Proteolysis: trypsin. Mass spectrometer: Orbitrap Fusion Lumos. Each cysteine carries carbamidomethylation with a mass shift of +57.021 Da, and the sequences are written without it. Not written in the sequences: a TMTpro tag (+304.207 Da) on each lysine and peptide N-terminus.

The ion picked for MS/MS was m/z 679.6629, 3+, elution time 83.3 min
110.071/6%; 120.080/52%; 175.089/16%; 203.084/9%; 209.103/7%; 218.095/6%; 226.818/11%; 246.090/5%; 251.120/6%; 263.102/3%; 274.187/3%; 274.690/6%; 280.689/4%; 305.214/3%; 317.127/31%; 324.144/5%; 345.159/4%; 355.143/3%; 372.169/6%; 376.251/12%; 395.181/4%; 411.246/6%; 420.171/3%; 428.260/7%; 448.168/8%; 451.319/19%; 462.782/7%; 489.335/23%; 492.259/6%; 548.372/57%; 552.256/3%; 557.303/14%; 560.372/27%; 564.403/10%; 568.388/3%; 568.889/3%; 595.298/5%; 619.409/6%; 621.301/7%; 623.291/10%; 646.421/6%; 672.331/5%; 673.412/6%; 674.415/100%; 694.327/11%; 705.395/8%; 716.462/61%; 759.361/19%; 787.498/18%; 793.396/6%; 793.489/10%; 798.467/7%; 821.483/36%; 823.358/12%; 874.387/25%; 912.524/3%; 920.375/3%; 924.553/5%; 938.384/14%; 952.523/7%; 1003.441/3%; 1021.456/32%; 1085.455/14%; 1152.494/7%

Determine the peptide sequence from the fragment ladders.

Precursor (3+) at m/z 679.6629: neutral mass 2035.967 Da.

y series | from C-terminus | start H2O + H+ (19.018):
y2 274.187: +255.169 = a mass that would fit R + V
y4 492.259: +218.072 = a mass that would fit A + M(+15.99), or M + S
y5 621.301: +129.042 = E
y7 823.358: +202.057 = a mass that would fit D + S
y8 938.384: +115.026 = D
y9 1085.455: +147.071 = F
Going from the last y ion to the whole peptide (MH+): 951.52 = an unassigned stretch

b ladder, starting at 1.007 for a proton, read from the N-terminus:
b1 376.251: +375.244 = A with the terminal +304.21
b2 489.335: +113.084 = L/I
b3 560.372: +71.037 = A
b4 674.415: +114.043 = N
b5 821.483: +147.068 = F
b6 952.523: +131.040 = M

Combined: ALANFMFD(202.057 Da)E(218.072 Da)(255.169 Da). These steps give only the mass of each gap. L is written for L/I.

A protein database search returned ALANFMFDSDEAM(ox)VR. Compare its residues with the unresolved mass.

202.057: SD, 202.059 by calculation
218.072: AM(ox), 218.073 by calculation
255.169: VR, 255.170 by calculation
Calculated mass 2035.967 Da; observed 2035.967 Da.

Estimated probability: 99%
Matched peaks: y2 at 274.187, y4 at 492.259, y5 at 621.301, y7 at 823.358, y8 at 938.384, y9 at 1085.455, b1 at 376.251, b2 at 489.335, b3 at 560.372, b4 at 674.415, b5 at 821.483, b6 at 952.523, y4-CH4SO at 428.260, y5-CH4SO at 557.303, y6-CH4SO at 672.331, y7-CH4SO at 759.361, y8-CH4SO at 874.387, y8-H2O at 920.375, y9-CH4SO at 1021.456, y10-CH4SO at 1152.494, a4 at 646.421, a5 at 793.489, imm(F) at 120.080, cleaved tag at 305.214